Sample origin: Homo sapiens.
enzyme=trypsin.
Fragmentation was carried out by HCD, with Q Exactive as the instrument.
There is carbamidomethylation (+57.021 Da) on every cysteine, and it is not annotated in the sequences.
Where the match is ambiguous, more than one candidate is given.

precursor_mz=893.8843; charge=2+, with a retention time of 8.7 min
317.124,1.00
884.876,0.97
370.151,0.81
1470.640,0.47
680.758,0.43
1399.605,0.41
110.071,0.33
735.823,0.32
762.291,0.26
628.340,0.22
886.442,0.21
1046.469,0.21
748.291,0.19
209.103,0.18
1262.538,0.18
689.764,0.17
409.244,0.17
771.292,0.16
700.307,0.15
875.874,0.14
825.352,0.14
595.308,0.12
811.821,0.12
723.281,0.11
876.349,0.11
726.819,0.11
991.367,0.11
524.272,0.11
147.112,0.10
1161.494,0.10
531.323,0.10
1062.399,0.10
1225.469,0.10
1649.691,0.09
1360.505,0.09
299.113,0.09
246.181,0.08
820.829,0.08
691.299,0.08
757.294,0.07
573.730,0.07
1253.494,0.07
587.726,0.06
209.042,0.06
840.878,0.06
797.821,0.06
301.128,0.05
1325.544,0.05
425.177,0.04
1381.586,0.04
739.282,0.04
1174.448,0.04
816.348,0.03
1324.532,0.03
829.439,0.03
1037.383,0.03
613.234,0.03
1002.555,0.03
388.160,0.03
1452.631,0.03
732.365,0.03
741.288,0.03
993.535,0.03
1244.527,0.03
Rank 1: none found
Neutral mass: 1785.754 Da